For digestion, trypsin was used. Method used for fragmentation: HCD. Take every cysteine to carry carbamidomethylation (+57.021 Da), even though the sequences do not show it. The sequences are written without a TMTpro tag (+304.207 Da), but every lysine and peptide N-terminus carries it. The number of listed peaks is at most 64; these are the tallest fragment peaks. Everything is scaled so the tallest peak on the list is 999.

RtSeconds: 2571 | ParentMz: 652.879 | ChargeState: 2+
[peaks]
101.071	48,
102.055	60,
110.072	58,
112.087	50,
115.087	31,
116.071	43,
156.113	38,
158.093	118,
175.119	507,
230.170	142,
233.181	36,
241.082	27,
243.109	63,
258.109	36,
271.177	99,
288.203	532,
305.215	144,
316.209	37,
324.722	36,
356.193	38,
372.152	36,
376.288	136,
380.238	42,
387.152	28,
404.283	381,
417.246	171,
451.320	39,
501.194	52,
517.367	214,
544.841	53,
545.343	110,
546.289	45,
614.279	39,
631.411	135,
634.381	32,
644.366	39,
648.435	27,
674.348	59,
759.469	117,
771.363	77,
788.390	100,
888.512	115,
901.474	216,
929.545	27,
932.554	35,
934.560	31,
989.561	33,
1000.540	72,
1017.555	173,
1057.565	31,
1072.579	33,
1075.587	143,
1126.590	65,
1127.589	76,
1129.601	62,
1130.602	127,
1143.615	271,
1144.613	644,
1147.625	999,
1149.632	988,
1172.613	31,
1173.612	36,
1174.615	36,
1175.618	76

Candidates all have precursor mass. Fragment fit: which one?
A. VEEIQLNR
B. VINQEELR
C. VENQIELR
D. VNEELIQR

B; VINQEELR. Matched b and y ion counts: 3 for A, 13 for B, 7 for C and 3 for D.

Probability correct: 0.99
Annotated peaks: Imm-Q (101.071) | Imm-E (102.055) | Imm-R-NH3 (112.087) | y1-NH3 (158.093) | y1 (175.119) | y2-NH3 (271.177) | y2 (288.203) | tag ion (305.215) | int(INQ) (356.193) | int(NQE) (372.152) | a1 (376.288) | int(QEE) (387.152) | b1 (404.283) | y3 (417.246) | int(NQEE) (501.194) | b2 (517.367) | y4 (546.289) | b3 (631.411) | p-NH3²⁺ (644.366) | y5 (674.348) | b4 (759.469) | y6-NH3 (771.363) | y6 (788.390) | b5 (888.512) | y7 (901.474) | a6 (989.561) | b6 (1017.555)